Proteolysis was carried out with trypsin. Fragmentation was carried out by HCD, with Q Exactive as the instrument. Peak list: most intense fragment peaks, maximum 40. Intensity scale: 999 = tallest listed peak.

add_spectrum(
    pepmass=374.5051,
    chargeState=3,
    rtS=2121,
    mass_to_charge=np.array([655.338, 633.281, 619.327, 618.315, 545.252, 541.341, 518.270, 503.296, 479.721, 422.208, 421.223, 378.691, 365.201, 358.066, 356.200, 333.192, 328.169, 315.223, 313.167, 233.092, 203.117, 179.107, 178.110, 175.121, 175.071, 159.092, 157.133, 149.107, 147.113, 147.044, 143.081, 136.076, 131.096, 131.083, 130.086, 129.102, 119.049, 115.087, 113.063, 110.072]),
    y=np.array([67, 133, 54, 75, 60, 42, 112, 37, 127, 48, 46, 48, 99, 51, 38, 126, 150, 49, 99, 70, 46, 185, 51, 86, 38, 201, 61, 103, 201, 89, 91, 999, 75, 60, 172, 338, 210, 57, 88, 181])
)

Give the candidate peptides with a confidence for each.
YDSTHGQWK, 99%

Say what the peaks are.
imm H at 110.072; y1-H2O at 129.102; y1-NH3 at 130.086; imm Y at 136.076; y1 at 147.113; imm W at 159.092; y5^2 at 328.169; y2 at 333.192; y6^2 at 378.691; y7^2 at 422.208; y8^2 at 479.721; y4 at 518.270; y5 at 655.338

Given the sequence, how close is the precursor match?
The m/z calculates to 374.5052, so the error is -0.3 ppm.

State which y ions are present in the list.
y1, y2, y4, y5, y6, y7 and y8.

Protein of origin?
Glyceraldehyde-3-phosphate dehydrogenase, cytosolic (GAPC, P34923), residues 52 to 60 (shared; other genes: 1).

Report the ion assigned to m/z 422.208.
The ion y7^2 accounts for m/z 422.208: the last 7 residues (STHGQWK), charge 2+.